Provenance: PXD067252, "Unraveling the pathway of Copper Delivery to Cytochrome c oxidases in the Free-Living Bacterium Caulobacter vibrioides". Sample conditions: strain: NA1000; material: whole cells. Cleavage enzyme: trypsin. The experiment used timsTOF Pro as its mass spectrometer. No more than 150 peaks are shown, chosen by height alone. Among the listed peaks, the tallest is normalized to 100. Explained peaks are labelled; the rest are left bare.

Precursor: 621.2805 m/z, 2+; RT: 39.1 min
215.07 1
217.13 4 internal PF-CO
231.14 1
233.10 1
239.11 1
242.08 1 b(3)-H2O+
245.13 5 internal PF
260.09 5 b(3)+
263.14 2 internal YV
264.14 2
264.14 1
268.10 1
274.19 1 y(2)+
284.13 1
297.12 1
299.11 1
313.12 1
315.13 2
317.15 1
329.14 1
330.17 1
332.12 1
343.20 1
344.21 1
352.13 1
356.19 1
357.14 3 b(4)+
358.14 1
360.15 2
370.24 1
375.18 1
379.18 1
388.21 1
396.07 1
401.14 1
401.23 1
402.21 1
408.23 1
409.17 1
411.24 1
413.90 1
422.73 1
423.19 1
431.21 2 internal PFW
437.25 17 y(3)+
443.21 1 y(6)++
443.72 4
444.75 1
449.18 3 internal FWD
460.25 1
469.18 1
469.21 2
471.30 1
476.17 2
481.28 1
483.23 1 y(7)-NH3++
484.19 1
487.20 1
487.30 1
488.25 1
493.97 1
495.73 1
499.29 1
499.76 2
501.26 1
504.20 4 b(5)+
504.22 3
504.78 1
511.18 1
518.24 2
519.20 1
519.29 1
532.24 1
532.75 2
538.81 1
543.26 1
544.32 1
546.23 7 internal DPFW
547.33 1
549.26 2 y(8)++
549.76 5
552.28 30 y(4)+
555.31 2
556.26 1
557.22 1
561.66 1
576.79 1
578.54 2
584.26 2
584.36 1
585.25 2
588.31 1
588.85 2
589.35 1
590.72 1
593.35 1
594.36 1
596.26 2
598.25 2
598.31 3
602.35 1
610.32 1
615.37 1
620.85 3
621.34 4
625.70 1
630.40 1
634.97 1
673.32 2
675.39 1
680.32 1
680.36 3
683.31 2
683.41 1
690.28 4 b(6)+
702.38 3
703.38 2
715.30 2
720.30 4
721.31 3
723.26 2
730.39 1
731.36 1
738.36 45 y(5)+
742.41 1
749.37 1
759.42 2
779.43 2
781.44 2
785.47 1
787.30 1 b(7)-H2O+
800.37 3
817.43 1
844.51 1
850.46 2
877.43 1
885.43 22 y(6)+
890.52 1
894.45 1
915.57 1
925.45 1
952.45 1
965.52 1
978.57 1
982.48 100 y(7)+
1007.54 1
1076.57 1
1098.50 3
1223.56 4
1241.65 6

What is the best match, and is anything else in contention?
{"SGDPFWDYVR": "99%"}

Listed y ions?
y2, y3, y4, y5, y6, y7 and y8.

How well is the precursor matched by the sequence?
By calculation the m/z is 621.2829, which means an error of -3.9 ppm.

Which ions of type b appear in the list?
b3, b4, b5 and b6.